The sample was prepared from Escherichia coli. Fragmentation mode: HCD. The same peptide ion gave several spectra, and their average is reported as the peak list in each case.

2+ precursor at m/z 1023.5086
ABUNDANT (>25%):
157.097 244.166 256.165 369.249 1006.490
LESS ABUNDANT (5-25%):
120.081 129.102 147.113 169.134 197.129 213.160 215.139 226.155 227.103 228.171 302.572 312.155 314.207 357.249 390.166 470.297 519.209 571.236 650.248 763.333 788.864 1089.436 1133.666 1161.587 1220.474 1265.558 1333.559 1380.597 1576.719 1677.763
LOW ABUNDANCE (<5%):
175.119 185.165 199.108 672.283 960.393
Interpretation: [+43.0058]-LVITPVDGSDPYEEMIPK
Probability correct: 99%
Alternatives: none in contention
Order not shown by the fragments: P5-V6, D7-D10, P11-M15
Ion assignments: 147.113 = y1 | 244.166 = y2 | 357.249 = y3 | 1006.490 = y8 | 1380.597 = y12 | 1576.719 = y14 | 788.864 = y14^2 | 1677.763 = y15 | 157.097 = b1 | 256.165 = b2 | 369.249 = b3 | 470.297 = b4 | 226.155 = y2-H2O | 129.102 = a1 | 228.171 = a2 | 169.134 = internal PV-CO | 185.165 = internal VI-CO | 197.129 = internal PV | 199.108 = internal TP | 213.160 = internal VI | 215.139 = internal IT | 312.155 = internal PVD | 314.207 = internal VIT | 390.166 = internal PYE | 519.209 = internal PYEE | 571.236 = internal PVDGSD | 650.248 = internal PYEEM | 763.333 = internal PYEEMI